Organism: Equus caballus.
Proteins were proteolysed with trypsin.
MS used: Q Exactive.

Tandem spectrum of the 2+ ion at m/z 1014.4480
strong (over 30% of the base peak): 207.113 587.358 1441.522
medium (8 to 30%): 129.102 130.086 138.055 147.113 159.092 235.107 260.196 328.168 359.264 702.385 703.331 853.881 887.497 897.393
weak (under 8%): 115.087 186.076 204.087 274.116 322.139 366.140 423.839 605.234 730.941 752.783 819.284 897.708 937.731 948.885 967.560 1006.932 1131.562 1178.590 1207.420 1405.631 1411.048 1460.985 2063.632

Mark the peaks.
y(1) +K 147.113
y(2) +L 260.196
y(3) +V 359.264
y(5) +PM 587.358
y(6) +D 702.385
y(8) +GK 887.497
y(10) +DE 1131.562
y(12) +NC(cam) 1405.631
y(12)²⁺ 703.331
y(14)²⁺ +WD 853.881
y(15)²⁺ +S 897.393
b(2) +SF 235.107
b(3) +S 322.139
b(12) 1441.522
y(1)-H2O 129.102
y(1)-NH3 130.086
b(5)-H2O 605.234
a(2) 207.113
internal-SW 274.116
internal-PMV 328.168
W immonium 159.092

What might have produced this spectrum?
1. SFSWDNC(cam)DEGKDPMVLK [secure]

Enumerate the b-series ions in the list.
b2, b3 and b12.

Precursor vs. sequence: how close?
With a calculated m/z of 1014.4455, the error comes to +2.5 ppm.